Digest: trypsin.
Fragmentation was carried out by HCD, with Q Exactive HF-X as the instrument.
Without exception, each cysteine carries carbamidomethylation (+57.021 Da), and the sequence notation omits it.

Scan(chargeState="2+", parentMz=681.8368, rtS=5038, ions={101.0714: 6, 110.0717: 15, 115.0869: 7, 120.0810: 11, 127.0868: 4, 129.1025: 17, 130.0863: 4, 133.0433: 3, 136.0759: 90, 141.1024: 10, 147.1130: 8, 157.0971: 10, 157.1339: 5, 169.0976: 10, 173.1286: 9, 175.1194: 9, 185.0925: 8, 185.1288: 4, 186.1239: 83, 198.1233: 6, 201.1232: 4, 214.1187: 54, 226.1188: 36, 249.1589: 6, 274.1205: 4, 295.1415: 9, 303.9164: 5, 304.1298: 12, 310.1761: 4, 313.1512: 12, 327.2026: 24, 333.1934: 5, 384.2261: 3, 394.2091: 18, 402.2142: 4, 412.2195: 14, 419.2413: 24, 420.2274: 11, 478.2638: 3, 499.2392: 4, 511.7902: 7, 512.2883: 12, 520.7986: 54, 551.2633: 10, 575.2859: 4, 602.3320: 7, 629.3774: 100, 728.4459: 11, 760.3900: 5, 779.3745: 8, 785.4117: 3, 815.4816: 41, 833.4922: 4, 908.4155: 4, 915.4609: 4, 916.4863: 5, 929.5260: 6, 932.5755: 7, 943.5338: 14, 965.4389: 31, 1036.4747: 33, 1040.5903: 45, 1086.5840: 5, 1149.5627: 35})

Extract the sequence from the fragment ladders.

The neutral mass calculated from the precursor m/z 681.8368 and charge 2+ is 1361.659 Da.

We read the y series from the C-terminus, starting from water plus a proton (19.018):
y1 147.1130: +128.0952 = K
y2 333.1934: +186.0804 = W
y3 420.2274: +87.0340 = S
y4 551.2633: +131.0359 = M
y6 779.3745: +228.1112 = a mass that would fit D + L/I, or E + V, or M + P
y7 908.4155: +129.0410 = E
y8 965.4389: +57.0234 = G
y9 1036.4747: +71.0358 = A
y10 1149.5627: +113.0880 = L/I
Final y -> MH+: 213.10 = a mass that would fit G + R, or N + V

b ions in order from the N-terminus, measured from a proton (1.007):
b2 214.1187: +213.1114 = a mass that would fit G + R, or N + V
b3 327.2026: +113.0839 = L/I

Sequence with mass gaps: <213.1114>LAGE<228.1112>MSWK. Each L may be isoleucine.

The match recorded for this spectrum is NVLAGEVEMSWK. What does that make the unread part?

NV accounts for the 213.1114 gap (calc. 213.111).
VE accounts for the 228.1112 gap (calc. 228.111).
The whole peptide comes to 1361.665 Da, against 1361.659 measured.

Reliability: strong, 90%
Peak identities:
  129.10 y1-H2O
  130.09 y1-NH3
  147.11 y1
  186.12 a2
  214.12 b2
  310.18 b3-NH3
  327.20 b3
  333.19 y2
  402.21 y3-H2O
  420.23 y3
  551.26 y4
  575.29 y10 2+
  779.37 y6
  908.42 y7
  965.44 y8
  1036.47 y9
  1149.56 y10